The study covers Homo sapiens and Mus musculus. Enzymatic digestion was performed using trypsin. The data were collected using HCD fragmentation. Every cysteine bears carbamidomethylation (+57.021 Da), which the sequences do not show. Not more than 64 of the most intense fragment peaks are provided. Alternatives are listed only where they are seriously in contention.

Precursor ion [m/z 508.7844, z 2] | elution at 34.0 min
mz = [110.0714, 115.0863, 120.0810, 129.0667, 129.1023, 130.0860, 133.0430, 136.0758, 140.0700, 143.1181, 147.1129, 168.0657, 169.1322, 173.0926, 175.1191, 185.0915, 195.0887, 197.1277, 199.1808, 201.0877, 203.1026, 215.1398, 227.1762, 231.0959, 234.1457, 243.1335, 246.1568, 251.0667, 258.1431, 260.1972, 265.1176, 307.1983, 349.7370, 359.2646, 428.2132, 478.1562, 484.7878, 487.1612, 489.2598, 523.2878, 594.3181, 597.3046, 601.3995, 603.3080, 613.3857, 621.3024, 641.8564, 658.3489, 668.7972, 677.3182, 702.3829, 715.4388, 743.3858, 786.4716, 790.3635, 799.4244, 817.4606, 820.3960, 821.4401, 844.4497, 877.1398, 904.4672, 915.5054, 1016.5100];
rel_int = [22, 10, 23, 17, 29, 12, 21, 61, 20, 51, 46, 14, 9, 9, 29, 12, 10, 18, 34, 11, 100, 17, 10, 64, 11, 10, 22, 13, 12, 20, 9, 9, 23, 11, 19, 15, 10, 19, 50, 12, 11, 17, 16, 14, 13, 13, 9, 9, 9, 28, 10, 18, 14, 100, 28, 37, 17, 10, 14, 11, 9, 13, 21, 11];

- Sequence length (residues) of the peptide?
  9 amino acid residues.

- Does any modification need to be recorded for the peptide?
  No, nothing to report.

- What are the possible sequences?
  TEANLEVLK, very strong

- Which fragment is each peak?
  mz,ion
147.1129,y1
260.1972,y2
359.2646,y3
601.3995,y5
715.4388,y6
786.4716,y7
915.5054,y8
231.0959,b2
129.1023,y1-H2O
130.0860,y1-NH3
203.1026,a2
428.2132,int(EANL)

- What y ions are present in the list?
  y1, y2, y3, y5, y6, y7 and y8.

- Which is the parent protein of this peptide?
  Deoxyribonuclease TATDN1 (TATDN1, Q6P1N9, Homo sapiens), residues 202 to 210; number of other genes with the same peptide: 1.

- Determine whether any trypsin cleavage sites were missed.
  No missed cleavages.